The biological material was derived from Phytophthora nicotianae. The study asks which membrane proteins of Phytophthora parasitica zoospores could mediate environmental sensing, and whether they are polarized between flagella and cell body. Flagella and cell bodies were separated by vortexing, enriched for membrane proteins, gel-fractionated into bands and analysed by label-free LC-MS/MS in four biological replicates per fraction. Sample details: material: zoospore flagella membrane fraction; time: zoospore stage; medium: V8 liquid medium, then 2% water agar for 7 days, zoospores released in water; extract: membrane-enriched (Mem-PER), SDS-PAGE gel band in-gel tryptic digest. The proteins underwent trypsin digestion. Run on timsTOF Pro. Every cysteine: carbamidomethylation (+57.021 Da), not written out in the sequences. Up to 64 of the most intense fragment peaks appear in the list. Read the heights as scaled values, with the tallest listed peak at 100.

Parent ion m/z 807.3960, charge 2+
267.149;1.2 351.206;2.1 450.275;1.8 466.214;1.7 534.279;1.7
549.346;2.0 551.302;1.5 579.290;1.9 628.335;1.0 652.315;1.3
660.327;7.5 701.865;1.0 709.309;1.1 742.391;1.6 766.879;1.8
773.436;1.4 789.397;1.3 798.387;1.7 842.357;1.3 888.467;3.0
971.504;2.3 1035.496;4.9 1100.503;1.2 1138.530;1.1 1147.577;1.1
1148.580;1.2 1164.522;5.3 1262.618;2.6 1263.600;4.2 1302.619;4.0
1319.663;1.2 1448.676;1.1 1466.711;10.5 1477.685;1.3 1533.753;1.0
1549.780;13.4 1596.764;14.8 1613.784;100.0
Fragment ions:
- 267.15: a2
- 351.21: y3
- 450.28: y4
- 466.21: b4
- 549.35: y5
- 551.30: a5
- 579.29: b5
- 660.33: y12(2+)
- 709.31: b6-NH3
- 773.44: y7
- 798.39: precursor-H2O(2+)
- 888.47: y8
- 971.50: y9-CH4SO
- 1035.50: y9
- 1148.58: y10
- 1164.52: b10
- 1262.62: y11
- 1263.60: b11
- 1302.62: y12-NH3
- 1319.66: y12
- 1448.68: y13-H2O
- 1466.71: y13
- 1613.78: precursor
Best match: FFGNLM(ox)DSHVVFGK (prob. 99%)
Elemental formula: C75H108N18O20S | Mass error: +4.1 ppm | Backbone bonds with an ion: 10 of 13 | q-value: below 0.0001